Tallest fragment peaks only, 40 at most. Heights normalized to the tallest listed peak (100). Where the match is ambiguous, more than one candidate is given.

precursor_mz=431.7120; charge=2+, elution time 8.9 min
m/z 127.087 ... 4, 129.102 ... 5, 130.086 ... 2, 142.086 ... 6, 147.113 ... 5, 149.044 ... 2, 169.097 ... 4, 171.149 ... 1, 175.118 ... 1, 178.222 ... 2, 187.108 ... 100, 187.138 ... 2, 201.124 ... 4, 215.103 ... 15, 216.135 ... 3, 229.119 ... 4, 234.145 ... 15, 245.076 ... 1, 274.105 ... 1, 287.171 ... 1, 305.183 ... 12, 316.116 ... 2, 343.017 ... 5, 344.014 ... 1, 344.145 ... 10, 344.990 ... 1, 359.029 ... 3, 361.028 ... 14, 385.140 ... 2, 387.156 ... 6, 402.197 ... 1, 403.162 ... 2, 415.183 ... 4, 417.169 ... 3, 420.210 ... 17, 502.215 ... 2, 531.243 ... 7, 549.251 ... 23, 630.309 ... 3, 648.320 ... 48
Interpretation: DVVEDASK [very strong, 99%]
Modified residues: none; Chemical formula: C35H59N9O16; Cleavages seen: 6 of 7; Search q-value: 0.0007; Source protein: Uncharacterized protein (I4F81_004157, A0ACC3BU52); Position in protein: 379-386
Peak labels: y1-18 = 129.102, y1-17 = 130.086, y1 = 147.113, a2 = 187.108, internal VE-28 = 201.124, b2 = 215.103, y2-18 = 216.135, internal VE = 229.119, y2 = 234.145, internal ED = 245.076, internal DAS = 274.105, y3-18 = 287.171, y3 = 305.183, internal EDA = 316.116, internal VED = 344.145, y4-18 = 402.197, internal VEDA = 415.183, y4 = 420.210, y5-18 = 531.243, y5 = 549.251, y6-18 = 630.309, y6 = 648.320

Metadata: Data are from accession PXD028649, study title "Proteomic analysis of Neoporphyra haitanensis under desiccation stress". The sample is from Pyropia haitanensis. Digest: trypsin. Mass spectrometer: Orbitrap Fusion Lumos. Fragmentation method: HCD.